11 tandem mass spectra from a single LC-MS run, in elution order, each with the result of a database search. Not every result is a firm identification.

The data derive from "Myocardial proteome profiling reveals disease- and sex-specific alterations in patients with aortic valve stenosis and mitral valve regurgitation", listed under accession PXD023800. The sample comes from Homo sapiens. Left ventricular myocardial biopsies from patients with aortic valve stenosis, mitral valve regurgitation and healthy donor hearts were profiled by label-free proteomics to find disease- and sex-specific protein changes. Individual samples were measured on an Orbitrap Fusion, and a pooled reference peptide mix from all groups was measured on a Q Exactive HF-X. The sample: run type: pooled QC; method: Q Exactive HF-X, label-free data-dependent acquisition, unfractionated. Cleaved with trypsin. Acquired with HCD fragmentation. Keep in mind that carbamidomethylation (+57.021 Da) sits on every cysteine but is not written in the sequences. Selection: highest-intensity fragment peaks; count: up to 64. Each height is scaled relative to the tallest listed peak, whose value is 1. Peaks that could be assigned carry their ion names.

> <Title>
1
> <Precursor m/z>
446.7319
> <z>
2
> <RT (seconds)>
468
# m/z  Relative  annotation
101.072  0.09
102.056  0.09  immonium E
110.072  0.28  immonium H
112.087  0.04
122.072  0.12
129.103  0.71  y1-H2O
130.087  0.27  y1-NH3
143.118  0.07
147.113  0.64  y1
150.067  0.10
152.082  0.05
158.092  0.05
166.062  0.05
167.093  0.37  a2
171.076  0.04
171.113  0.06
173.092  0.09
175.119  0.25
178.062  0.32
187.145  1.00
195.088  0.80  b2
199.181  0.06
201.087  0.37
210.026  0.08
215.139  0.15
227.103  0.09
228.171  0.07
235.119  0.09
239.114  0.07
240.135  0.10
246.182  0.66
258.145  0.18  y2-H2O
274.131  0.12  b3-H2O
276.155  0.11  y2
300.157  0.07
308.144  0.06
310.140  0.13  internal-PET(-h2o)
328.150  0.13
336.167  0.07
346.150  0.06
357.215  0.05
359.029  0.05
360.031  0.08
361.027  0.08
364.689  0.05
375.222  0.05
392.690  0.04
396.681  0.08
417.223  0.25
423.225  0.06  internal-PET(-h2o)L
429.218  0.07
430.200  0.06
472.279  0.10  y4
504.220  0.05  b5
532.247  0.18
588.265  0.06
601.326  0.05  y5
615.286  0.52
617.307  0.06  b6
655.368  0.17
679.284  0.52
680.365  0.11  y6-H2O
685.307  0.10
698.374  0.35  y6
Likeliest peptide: GHPET(-h2o)LEK (prob. 0.55); alternatively GHPETLE(-h2o)K (prob. 0.30); alternatively another sequence or form (prob. 0.15)
The doubt is over which residue is modified.

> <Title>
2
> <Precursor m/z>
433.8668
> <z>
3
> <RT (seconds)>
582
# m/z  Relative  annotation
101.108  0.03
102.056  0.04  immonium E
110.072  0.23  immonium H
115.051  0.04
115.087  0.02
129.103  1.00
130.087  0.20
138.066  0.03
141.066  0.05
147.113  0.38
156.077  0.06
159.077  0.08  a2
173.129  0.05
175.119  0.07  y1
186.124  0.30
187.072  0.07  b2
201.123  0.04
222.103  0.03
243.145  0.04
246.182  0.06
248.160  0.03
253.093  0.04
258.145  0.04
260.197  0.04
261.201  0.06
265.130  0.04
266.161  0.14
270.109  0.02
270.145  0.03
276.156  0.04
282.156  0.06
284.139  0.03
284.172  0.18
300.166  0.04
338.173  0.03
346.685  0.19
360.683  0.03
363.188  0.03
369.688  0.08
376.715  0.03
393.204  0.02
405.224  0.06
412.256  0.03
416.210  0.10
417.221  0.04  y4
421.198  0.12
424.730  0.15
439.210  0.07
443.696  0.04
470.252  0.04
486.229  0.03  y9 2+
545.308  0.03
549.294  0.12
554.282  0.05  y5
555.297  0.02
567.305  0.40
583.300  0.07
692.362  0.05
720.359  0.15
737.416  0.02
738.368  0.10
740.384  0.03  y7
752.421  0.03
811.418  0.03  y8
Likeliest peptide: GEAACASVHGANR (prob. 0.85); alternatively another sequence or form (prob. 0.15)
Mods: only the fixed ones; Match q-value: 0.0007; Protein's organism: Homo sapiens; Residues whose order the peaks leave open: G1-E2, S7-V8, G10-N12

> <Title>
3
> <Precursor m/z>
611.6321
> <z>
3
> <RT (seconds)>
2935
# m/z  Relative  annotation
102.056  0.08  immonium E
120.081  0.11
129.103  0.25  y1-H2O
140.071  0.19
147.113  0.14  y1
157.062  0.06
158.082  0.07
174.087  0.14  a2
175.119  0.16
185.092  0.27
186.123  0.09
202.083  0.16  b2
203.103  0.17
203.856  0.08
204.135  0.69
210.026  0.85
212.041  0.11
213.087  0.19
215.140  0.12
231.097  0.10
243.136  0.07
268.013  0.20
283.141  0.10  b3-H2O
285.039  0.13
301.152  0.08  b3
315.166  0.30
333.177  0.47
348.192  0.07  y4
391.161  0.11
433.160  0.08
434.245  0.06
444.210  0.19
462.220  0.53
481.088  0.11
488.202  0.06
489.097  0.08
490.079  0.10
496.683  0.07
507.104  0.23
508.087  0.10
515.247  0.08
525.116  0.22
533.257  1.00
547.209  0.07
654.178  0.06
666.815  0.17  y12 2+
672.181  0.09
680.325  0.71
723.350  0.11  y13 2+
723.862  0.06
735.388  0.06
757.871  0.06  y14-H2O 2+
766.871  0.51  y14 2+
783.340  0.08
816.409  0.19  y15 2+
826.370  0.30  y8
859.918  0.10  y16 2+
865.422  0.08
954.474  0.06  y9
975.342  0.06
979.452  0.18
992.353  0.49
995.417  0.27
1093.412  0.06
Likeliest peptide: NSVSLSW(kyn)TKPEHDGGSK (prob. 0.85); alternatively another sequence or form (prob. 0.15)
Mods: oxidation to kynurenine on W7; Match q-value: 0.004; Protein's organism: Homo sapiens; Residues whose order the peaks leave open: S6-T8, P10-D13, G14-S16

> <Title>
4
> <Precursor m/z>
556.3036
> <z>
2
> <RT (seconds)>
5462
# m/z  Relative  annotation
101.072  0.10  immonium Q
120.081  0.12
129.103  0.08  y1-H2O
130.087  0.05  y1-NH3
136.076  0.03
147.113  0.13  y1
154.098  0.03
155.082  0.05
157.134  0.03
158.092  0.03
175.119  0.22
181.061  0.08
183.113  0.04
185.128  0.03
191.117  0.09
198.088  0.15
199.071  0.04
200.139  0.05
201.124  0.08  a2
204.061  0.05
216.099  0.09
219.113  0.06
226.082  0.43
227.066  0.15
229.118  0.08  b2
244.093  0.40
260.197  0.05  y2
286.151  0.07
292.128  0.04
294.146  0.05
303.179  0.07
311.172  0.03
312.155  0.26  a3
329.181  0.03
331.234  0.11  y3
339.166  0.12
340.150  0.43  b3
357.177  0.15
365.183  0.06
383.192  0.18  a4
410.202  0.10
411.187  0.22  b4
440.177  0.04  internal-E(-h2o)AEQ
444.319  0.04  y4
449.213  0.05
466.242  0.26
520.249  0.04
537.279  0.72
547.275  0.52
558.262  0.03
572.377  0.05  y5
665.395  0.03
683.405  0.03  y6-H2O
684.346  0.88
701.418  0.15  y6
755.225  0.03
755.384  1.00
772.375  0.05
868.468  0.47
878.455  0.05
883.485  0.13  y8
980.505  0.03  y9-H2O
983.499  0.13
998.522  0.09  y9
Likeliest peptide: LDE(-h2o)AEQLALK (prob. 0.45); alternatively LDE(-h2o)AEQIALK (prob. 0.45)
Mass alone cannot separate the I and L versions.

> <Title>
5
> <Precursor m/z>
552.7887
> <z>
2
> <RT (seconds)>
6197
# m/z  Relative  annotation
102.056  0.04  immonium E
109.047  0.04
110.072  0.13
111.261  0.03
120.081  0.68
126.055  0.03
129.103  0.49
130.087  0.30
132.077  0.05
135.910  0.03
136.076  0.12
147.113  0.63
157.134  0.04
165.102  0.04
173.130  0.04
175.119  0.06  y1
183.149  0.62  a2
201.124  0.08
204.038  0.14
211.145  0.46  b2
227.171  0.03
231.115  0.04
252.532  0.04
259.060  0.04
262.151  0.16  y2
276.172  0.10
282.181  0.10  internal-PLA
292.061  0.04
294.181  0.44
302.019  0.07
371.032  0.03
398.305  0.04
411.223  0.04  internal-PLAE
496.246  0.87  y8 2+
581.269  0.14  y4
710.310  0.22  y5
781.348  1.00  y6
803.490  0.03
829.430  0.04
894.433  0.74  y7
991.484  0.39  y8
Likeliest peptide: IPLAEW(kyn)ESR (prob. 0.90)
Mods: oxidation to kynurenine on W6; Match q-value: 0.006; Protein's organism: Homo sapiens; Residues whose order the peaks leave open: W6-E7

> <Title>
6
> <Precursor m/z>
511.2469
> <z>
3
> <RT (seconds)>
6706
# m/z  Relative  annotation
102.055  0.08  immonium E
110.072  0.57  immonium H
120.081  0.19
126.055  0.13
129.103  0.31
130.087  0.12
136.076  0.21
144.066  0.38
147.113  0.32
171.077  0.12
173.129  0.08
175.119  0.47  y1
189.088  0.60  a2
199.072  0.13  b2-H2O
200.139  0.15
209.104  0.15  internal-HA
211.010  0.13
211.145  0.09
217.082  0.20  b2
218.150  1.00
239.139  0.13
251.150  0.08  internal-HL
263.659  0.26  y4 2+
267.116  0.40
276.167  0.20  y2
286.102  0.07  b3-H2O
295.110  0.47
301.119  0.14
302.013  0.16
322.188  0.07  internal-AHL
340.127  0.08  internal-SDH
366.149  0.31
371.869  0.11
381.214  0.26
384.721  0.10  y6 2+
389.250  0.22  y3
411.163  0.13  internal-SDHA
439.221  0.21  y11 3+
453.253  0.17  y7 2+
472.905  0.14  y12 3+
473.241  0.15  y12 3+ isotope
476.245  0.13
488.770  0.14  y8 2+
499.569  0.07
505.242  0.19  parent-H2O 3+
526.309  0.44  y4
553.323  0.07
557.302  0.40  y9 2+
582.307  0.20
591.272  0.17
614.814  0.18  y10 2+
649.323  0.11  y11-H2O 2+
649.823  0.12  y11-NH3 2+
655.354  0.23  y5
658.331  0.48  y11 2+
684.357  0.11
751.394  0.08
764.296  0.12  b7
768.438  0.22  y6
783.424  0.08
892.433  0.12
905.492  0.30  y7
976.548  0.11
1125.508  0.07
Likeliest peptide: DTSDHAHLEHITR (prob. 0.99)
Mods: none; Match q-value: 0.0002; Protein's organism: Homo sapiens; Residues whose order the peaks leave open: none

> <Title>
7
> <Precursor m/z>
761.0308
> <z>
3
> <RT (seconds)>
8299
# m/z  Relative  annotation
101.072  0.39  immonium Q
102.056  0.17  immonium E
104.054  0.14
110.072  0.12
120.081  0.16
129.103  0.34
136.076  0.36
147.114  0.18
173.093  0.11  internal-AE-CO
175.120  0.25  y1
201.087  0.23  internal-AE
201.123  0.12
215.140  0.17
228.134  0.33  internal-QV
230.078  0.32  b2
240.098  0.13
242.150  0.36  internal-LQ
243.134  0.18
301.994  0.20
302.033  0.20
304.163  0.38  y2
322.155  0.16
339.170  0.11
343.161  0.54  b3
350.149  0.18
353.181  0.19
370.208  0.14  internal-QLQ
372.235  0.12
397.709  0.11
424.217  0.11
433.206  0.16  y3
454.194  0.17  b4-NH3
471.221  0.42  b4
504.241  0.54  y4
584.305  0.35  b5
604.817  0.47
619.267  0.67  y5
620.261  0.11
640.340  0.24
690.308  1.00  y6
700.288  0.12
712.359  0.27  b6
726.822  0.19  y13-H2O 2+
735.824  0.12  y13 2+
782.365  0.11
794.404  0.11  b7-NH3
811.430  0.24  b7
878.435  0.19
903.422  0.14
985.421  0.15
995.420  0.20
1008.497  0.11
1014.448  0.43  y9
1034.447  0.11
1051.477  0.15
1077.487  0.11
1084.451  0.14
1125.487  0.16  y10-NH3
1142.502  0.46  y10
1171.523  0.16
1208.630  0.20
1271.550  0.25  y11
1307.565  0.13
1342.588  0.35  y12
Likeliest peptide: NDLQLQVQAEQD(-h2o)NLADAEER (prob. 0.85); alternatively another sequence or form (prob. 0.15)
Mods: dehydration on D12; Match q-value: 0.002; Protein's organism: Homo sapiens; Residues whose order the peaks leave open: N1-D2, D12-L14

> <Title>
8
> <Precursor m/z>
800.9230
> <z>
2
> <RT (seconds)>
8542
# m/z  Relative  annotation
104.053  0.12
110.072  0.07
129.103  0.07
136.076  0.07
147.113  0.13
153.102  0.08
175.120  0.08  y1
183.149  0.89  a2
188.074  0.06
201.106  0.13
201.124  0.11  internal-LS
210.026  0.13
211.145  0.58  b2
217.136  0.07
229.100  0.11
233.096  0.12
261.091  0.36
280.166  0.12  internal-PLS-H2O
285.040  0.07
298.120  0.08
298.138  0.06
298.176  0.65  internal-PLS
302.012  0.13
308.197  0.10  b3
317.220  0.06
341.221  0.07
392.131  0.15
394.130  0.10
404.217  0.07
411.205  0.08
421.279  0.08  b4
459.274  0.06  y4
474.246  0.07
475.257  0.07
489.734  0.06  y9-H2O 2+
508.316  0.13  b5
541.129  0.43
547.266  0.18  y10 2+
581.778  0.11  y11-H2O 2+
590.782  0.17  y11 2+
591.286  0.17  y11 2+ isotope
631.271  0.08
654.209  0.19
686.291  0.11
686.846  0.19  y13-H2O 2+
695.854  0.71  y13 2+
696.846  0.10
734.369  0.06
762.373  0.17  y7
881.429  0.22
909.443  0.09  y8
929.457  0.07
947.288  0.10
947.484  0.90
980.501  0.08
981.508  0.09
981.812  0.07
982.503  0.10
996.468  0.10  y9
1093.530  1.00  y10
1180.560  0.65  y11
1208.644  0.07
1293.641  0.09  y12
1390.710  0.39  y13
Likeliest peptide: PLPLSPSFSSEVGQR (prob. 0.99)
Mods: none; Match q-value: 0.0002; Protein's organism: Homo sapiens; Residues whose order the peaks leave open: P1-L2, S9-E11, V12-Q14

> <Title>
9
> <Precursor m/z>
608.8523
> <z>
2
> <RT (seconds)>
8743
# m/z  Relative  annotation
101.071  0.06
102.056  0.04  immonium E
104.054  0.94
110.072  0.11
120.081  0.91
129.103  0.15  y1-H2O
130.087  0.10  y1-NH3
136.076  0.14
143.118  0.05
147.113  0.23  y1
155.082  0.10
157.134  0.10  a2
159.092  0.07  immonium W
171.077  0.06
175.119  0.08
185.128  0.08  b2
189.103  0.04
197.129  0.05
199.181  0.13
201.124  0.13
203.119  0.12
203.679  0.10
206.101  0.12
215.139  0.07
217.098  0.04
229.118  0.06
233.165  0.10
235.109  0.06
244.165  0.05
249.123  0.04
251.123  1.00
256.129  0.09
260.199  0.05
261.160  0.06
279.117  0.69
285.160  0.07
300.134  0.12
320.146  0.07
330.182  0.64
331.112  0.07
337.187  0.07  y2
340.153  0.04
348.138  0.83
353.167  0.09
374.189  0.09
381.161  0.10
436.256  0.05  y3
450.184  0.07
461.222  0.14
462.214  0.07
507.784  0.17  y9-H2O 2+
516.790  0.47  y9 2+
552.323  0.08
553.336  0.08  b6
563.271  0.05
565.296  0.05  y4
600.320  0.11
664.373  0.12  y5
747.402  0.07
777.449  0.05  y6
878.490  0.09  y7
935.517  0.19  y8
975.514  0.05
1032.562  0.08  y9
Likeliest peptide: LAPGTIVEVW(kyn)K (prob. 0.90)
Mods: oxidation to kynurenine on W10; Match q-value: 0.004; Protein's organism: Homo sapiens; Residues whose order the peaks leave open: L1-A2

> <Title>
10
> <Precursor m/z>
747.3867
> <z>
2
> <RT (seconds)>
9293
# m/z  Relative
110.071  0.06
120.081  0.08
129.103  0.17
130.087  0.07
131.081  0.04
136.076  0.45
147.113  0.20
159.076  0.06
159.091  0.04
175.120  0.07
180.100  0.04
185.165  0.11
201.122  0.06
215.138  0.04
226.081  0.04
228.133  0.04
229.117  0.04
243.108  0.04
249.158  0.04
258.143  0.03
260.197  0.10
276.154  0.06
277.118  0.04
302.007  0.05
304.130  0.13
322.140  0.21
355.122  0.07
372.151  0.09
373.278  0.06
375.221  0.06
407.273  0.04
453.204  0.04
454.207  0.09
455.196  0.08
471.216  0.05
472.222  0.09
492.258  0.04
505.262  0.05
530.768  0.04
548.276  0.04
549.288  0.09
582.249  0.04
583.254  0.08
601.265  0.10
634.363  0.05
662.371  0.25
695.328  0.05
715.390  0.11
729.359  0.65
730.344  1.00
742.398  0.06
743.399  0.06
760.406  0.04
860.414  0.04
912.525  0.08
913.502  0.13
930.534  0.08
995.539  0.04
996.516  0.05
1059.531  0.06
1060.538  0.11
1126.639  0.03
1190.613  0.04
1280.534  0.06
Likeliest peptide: no peptide assigned

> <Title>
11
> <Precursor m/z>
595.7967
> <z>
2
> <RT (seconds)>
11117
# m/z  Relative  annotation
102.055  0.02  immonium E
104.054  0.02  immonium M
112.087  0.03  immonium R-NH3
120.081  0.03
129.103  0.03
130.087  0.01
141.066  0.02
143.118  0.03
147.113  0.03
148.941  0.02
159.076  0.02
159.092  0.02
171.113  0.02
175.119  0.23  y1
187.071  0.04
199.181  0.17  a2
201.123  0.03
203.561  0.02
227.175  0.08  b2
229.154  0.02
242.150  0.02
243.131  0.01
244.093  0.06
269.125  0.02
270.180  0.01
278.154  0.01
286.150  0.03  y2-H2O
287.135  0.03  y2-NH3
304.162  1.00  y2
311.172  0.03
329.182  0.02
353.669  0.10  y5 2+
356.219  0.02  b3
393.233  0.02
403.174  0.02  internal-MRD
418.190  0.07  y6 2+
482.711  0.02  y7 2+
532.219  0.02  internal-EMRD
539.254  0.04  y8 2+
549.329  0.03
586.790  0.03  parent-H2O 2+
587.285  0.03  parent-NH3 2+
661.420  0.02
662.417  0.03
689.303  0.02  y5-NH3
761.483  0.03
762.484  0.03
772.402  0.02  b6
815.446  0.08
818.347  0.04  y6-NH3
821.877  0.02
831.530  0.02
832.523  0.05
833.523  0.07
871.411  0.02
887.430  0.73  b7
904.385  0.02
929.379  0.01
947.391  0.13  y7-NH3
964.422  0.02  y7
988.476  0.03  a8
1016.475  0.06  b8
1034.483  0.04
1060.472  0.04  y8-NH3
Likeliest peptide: LLEEMRDER (prob. 0.99)
Mods: none; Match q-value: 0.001; Residues whose order the peaks leave open: M5-R6